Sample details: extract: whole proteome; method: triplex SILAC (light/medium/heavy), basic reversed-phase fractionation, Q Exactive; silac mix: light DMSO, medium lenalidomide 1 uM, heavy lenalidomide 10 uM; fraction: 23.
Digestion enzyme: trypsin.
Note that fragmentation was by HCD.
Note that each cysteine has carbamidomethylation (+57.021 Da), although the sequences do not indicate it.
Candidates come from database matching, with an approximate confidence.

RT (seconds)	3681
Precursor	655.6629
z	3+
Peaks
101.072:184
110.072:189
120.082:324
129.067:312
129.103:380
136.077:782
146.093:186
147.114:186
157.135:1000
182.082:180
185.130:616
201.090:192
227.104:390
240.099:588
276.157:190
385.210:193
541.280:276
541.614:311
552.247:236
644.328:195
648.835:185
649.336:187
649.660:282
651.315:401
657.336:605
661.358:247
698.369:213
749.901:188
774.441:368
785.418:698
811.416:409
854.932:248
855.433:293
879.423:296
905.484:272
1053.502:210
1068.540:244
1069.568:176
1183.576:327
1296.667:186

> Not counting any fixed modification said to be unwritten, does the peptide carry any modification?
No modification to report.

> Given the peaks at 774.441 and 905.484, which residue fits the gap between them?
The interval measures 131.043 and matches methionine (M), residue mass 131.040.

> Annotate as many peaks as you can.
147.114 [y1], 276.157 [y2], 661.358 [y5], 774.441 [y6], 905.484 [y7], 1068.540 [y8], 1183.576 [y9], 1296.667 [y10], 648.835 [y10^2], 698.369 [y11^2], 811.416 [y13^2], 541.280 [y13^3], 854.932 [y14^2], 129.103 [y1-H2O], 644.328 [y5-NH3], 240.099 [b2-NH3], 552.247 [b5-H2O], 651.315 [b6-H2O], 879.423 [b8-H2O], 101.072 [a1], 649.660 [prec-H2O^3], 227.104 [int(PE)], 136.077 [imm Y], 541.614 [y13^3+i], 649.336 [y10^2+i], 855.433 [y14^2+i]

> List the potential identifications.
QQSPEVLDYMLQKEEK [secure]